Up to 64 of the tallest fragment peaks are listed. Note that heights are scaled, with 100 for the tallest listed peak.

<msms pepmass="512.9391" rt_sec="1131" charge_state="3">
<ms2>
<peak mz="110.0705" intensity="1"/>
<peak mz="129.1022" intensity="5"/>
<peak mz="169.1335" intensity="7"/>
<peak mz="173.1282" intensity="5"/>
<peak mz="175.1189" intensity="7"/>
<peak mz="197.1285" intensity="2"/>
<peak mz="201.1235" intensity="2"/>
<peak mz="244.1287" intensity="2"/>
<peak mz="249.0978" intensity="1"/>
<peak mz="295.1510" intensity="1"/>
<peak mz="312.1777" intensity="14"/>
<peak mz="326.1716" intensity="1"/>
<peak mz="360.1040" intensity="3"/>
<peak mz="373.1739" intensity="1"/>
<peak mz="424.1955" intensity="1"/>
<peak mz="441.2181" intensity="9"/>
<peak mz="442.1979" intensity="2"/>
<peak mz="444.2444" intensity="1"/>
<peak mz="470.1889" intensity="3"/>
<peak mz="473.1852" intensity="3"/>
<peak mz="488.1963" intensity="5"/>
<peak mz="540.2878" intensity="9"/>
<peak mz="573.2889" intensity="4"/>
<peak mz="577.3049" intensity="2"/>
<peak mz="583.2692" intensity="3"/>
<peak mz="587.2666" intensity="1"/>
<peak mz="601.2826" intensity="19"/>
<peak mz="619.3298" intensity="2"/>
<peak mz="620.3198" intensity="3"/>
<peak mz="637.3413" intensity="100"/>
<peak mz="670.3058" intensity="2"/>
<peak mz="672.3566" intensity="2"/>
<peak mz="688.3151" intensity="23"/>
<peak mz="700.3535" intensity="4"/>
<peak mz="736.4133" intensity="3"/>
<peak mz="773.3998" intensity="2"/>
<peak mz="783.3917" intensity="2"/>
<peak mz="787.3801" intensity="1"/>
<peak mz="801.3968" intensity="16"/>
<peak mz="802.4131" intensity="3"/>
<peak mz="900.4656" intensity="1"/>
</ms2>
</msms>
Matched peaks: 175.1189 y1 +R, 312.1777 y2 +H, 441.2181 y3 +E, 540.2878 y4 +V, 637.3413 y5 +P, 736.4133 y6 +V, 201.1235 b2 +TV, 444.2444 b4 +KD, 573.2889 b5 +E, 688.3151 b6 +D, 801.3968 b7 +I, 900.4656 b8 +V, 295.1510 y2-NH3, 424.1955 y3-NH3, 619.3298 y5-H2O, 620.3198 y5-NH3, 670.3058 b6-H2O, 783.3917 b7-H2O, 173.1282 a2, 773.3998 a7, 169.1335 VP-CO internal, 197.1285 VP internal, 244.1287 KD internal, 326.1716 PVE internal, 360.1040 DED internal, 373.1739 KDE internal, 473.1852 DEDI internal, 488.1963 KDED internal, 110.0705 Imm-H
Proposed peptides:
- TVKDEDIVPVEHR (confidence 99%)
Calculated monoisotopic mass: 1535.7944 Da | Cleavages seen: 10 of 12 | Species: Sordaria macrospora | Stretches of unproven order: T1-V2, K3-D4

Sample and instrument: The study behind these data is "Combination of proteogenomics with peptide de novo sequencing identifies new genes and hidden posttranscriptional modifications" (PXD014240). The analysed material came from Sordaria macrospora. The sample: strain: R19027 (wild type); genotype: wild type; genome: PRJNA391581; material: mycelium; time: 7 days; medium: BMM liquid medium; method: trypsin digestion, pH 8. Protease for the digest: trypsin.